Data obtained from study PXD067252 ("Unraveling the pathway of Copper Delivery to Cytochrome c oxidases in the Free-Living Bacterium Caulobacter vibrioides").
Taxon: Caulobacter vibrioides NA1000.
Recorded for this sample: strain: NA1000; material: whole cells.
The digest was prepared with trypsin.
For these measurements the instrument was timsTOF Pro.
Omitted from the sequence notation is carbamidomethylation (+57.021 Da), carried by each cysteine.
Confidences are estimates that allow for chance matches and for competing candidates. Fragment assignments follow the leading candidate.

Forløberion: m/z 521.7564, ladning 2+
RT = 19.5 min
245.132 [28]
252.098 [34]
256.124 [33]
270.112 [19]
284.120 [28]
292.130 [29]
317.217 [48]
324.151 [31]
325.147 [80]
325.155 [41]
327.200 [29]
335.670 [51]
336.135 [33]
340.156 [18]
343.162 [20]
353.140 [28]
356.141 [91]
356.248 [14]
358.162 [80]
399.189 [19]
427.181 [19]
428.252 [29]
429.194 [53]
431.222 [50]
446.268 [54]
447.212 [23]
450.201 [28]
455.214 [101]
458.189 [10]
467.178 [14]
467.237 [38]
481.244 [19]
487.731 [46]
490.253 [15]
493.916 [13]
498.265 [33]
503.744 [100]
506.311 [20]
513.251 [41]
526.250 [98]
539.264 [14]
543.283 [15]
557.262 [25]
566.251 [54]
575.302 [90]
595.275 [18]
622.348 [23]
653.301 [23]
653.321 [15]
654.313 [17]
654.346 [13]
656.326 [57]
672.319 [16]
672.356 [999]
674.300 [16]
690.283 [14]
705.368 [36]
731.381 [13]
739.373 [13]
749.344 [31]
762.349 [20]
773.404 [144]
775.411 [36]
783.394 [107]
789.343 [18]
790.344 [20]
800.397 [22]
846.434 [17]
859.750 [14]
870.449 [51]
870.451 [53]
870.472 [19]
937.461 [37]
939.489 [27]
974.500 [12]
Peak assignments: 317.217 -> y3 +VAK, 446.268 -> y4 +E, 575.302 -> y5 +E, 672.356 -> y6 +P, 773.404 -> y7 +T, 870.451 -> y8 +P, 270.112 -> b3 +DGP, 428.252 -> y4-H2O, 654.346 -> y6-H2O, 252.098 -> b3-H2O, 353.140 -> b4-H2O, 450.201 -> b5-H2O, 358.162 -> int EEV, 455.214 -> int PEEV, 526.250 -> int PEEVA
Proposed sequence: DGPTPEEVAK (99%)
Formula: C44H71N11O18
Calculated mass: 1041.4979 Da
Precursor error: +0.4 ppm
Explained intensity: 50%
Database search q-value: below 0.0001
Protein match: M16 family peptidase (CCNA_02661, A0A0H3CB39)
Residues: 391-400